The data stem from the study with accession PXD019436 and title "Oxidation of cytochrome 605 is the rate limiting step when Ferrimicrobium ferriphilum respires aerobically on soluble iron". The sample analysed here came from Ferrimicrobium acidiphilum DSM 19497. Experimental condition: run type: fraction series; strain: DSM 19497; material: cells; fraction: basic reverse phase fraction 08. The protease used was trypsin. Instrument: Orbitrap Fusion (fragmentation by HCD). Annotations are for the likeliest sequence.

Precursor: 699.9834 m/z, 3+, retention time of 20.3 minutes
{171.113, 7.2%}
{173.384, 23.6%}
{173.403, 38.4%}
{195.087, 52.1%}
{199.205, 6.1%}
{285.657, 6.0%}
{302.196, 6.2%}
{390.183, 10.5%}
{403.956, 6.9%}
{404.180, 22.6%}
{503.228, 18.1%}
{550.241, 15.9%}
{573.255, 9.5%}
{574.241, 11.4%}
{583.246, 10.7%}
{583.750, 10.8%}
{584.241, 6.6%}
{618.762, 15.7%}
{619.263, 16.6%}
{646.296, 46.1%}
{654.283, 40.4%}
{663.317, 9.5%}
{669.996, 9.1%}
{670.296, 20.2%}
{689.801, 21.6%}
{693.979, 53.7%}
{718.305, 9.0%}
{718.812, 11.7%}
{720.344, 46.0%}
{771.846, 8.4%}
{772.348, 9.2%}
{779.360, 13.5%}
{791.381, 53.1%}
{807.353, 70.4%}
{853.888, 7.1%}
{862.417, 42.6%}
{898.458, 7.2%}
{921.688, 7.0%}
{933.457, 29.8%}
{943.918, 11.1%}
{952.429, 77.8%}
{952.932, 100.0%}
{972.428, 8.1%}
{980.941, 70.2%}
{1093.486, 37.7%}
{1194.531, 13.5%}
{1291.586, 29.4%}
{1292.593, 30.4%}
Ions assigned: 550.241 y4; 663.317 y5; 720.344 y6; 791.381 y7; 862.417 y8; 933.457 y9; 1093.486 y10; 1194.531 y11; 1291.586 y12; 646.296 y12^2; 771.846 y15^2; 952.429 y18^2; 980.941 y19^2; 195.087 b2; 670.296 b7; 807.353 b8; 404.180 b8^2; 503.228 b10^2; 583.246 b11^2; 618.762 b12^2; 654.283 b13^2; 689.801 b14^2; 718.305 b15^2; 943.918 y18-17^2; 972.428 y19-17^2; 574.241 b11-18^2; 779.360 a8; 693.979 precursor-18^3; 171.113 int(GL); 583.750 b11^2 iso1; 619.263 b12^2 iso1; 718.812 b15^2 iso1; 772.348 y15^2 iso1; 952.932 y18^2 iso1; 1292.593 y12 iso1
Proposed peptide: HGPTYGGHPTC(cam)AAAGLTNC(cam)R
Estimated probability: 0.99
Not ruled out: none close
PTMs: carbamidomethylation on C11 and carbamidomethylation on C19; Monoisotopic mass: 2096.9269 Da; Error: +0.7 ppm; Intensity explained: 88%; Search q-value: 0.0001; From protein: L-lysine--8-amino-7-oxononanoate transaminase (bioK2, A0A0D8FS89); Residues: 288-307; Organism: Ferrimicrobium acidiphilum